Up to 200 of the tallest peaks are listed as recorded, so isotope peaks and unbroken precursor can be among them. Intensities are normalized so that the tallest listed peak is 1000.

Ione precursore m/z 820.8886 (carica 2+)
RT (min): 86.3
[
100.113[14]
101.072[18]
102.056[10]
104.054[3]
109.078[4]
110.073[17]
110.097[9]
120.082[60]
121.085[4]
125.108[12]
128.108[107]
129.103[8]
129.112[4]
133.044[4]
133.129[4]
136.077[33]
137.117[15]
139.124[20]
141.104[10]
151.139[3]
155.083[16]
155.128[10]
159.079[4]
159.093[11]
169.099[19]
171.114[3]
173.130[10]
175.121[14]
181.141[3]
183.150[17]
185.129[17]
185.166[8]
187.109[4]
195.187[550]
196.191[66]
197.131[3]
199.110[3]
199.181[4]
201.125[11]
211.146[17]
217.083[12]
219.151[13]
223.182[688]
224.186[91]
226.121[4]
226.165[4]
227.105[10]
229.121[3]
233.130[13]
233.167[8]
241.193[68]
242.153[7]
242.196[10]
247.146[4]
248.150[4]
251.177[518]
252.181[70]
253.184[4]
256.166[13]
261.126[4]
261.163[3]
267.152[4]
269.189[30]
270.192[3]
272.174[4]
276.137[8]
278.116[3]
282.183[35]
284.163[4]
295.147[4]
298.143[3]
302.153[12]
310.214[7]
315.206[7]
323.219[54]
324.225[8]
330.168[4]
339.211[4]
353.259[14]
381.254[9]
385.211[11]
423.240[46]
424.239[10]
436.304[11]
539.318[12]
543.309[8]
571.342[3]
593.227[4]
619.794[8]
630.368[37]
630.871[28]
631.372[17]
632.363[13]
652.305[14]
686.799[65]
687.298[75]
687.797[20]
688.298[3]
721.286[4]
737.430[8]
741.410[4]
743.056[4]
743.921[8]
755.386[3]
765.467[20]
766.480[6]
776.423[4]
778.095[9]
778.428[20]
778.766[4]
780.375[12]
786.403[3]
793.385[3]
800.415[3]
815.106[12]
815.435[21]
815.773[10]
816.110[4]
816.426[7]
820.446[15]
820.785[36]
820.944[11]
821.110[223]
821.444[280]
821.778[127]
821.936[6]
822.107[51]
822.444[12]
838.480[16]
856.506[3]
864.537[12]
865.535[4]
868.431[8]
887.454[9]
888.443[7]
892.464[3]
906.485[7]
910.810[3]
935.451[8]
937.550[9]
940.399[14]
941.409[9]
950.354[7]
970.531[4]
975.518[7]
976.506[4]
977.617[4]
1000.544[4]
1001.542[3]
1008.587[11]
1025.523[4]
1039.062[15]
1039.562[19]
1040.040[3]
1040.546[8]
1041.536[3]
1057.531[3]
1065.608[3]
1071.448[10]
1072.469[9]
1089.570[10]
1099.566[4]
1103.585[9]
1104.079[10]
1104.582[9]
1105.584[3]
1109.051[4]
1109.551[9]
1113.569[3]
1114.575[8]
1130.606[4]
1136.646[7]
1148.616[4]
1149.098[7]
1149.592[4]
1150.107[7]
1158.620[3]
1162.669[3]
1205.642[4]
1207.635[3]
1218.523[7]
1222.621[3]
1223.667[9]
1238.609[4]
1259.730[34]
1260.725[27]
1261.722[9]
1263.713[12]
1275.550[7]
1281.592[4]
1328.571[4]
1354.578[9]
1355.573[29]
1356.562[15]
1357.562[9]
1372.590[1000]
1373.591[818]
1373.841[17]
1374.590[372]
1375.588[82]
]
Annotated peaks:
mz,ion
101.072,imm Q
104.054,imm M
120.082,imm F
121.085,imm F 13C
128.108,a1
129.112,a1 13C
133.044,imm C(cam)
155.083,PG internal
175.121,y1
183.150,IP-CO internal
211.146,IP internal
241.193,a2
242.196,a2 13C
251.177,b2-H2O
252.181,b2-H2O 13C
253.184,b2-H2O 13C2
269.189,b2
270.192,b2 13C
302.153,PGF internal
423.240,y3
424.239,y3 13C
593.227,PGFMC[Carbamidomethyl] internal
652.305,y6
686.799,y12++
687.298,y12++ 13C
687.797,y12++ 13C2
688.298,y12++ 13C3
721.286,PGFMC[Carbamidomethyl]Q internal
780.375,y7
940.399,y8
941.409,y8 13C
1071.448,y9
1275.550,y11
1354.578,y12-H2O
1355.573,y12-NH3
1372.590,y12
1373.591,y12 13C
1374.590,y12 13C2
1375.588,y12 13C3
Proposed peptides:
1. [Acetyl]-IIPGFMC[Carbamidomethyl]QGGDFTR, 90%
Formula: C72H109N19O21S2; Explained intensity: 51%; Cleavages seen: 8 of 13

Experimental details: Biological source: Homo sapiens. Sample conditions: extract: whole proteome; method: triplex SILAC (light/medium/heavy), basic reversed-phase fractionation, Q Exactive; silac mix: light lenalidomide 1 uM, medium lenalidomide 10 uM, heavy DMSO; fraction: 03. The enzyme used for digestion was trypsin. Peptide fragmentation: HCD.